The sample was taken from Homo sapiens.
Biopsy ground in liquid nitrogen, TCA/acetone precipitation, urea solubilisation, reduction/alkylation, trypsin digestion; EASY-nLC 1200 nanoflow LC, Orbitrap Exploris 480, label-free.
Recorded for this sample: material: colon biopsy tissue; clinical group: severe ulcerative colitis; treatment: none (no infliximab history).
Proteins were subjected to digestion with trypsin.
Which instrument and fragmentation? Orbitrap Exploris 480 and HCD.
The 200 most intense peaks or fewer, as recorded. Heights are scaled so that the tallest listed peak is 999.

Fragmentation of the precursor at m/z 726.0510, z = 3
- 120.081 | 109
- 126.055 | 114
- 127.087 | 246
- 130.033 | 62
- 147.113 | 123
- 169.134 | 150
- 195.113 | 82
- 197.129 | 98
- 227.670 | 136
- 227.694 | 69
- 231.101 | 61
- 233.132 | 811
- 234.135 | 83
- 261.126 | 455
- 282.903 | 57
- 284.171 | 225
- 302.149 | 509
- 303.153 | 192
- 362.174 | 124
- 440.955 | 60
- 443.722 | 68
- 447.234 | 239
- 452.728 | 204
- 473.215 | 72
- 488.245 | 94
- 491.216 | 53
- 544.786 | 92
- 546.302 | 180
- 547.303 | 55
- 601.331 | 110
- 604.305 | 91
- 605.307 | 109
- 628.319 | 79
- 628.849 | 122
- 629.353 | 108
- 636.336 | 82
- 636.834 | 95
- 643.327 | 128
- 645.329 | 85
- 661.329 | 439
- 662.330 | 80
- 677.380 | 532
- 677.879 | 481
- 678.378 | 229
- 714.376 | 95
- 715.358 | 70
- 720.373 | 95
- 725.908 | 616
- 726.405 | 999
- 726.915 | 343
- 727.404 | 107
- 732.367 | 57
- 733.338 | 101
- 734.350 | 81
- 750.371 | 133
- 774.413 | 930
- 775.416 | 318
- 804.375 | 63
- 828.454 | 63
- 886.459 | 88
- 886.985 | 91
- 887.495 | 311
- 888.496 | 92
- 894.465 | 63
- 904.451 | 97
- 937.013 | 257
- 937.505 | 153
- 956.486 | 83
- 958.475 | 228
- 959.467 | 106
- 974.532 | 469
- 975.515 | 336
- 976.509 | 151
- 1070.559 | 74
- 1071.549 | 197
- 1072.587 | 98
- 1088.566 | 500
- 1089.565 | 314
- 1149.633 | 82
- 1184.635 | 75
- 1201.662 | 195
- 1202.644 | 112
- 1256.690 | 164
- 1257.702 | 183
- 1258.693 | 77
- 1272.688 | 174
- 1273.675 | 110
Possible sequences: {"M(ox)LTELEK(carb)ALNSIIDVYHK": "90%"}
Chemical formula: C96H158N24O31S; Share of listed intensity explained: 47%; Backbone bonds with an ion: 16 of 17; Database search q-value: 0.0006; Protein: Protein S100-A8 (S100A8, P05109); Protein positions: 1-18; Protein's organism: Homo sapiens; Order taken from the database: M1-L2
Fragment matches: {"774.413": "y6", "233.132": "a2", "1088.566": "b9", "974.532": "y8", "261.126": "b2", "661.329": "y5", "775.416": "y6 iso1", "1089.565": "b9 iso1", "887.495": "y7", "447.234": "y3", "284.171": "y2", "452.728": "b7^2", "1071.549": "b9-17", "1201.662": "y10", "546.302": "y4", "1272.688": "y11", "643.327": "y5-18", "362.174": "b3", "147.113": "y1", "601.331": "y10^2", "733.338": "b6", "197.129": "b2-64", "904.451": "b7", "720.373": "precursor-17^3", "488.245": "b8^2", "544.786": "b9^2", "888.496": "y7 iso1", "604.305": "b5", "645.329": "b11^2", "234.135": "a2 iso1", "662.330": "y5 iso1", "1184.635": "y10-17", "1070.559": "b9-18", "443.722": "b7-18^2", "547.303": "y4 iso1", "491.216": "b4"}